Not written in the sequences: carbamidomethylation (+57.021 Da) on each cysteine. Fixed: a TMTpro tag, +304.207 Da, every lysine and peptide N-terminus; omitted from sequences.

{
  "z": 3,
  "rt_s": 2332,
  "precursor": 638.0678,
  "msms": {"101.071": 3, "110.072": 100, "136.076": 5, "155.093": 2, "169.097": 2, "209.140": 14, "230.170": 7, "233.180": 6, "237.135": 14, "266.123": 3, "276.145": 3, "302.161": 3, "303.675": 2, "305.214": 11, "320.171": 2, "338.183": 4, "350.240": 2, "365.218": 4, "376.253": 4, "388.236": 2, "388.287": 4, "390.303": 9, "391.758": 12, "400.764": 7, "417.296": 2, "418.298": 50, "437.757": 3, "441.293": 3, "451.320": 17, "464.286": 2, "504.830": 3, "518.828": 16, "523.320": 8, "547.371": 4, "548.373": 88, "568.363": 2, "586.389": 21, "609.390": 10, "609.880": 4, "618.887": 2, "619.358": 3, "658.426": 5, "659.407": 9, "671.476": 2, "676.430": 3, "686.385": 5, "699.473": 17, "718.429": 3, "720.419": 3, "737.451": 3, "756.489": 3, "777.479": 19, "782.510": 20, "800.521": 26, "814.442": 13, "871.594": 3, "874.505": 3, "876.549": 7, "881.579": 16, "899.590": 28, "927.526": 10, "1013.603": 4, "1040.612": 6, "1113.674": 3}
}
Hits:
1. LPALTVHVTQPK, probability 99%
Mods: only the fixed ones; Chemical formula: C76[13C]14H152N18[15N]4O22; Theoretical neutral mass: 1911.1803 Da; Explained intensity: 76%; Cleavages seen: 10 of 11; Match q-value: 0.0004; From protein: Prosaposin (PSAP, P07602); Organism: Homo sapiens; Order not shown by the fragments: P2-A3
Peak labels: {"imm Q": 101.071, "imm H": 110.072, "int PA": 169.097, "int VH-CO": 209.140, "int VH": 237.135, "tag ion": 305.214, "int TVH-H2O": 320.171, "int TVH": 338.183, "a1": 390.303, "b1": 418.298, "y1": 451.320, "b7 2+": 518.828, "y2": 548.373, "b8 2+": 568.363, "b3": 586.389, "b9-H2O 2+": 609.880, "b9 2+": 618.887, "int PALTVH": 619.358, "y3-NH3": 659.407, "a4": 671.476, "y3": 676.430, "b4": 699.473, "y4": 777.479, "b5-H2O": 782.510, "b5": 800.521, "a6": 871.594, "y5": 876.549, "b6-H2O": 881.579, "b6": 899.590, "y6": 1013.603}

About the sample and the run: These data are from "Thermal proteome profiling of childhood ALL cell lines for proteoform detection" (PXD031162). The sample analysed here came from Homo sapiens. Experimental condition: material: cells; health: childhood B cell precursor acute lymphoblastic leukemia; extract: soluble protein after heat treatment; fraction: 56. Enzyme used for proteolysis: trypsin. The spectra come from Q Exactive HF, and fragmentation was by HCD.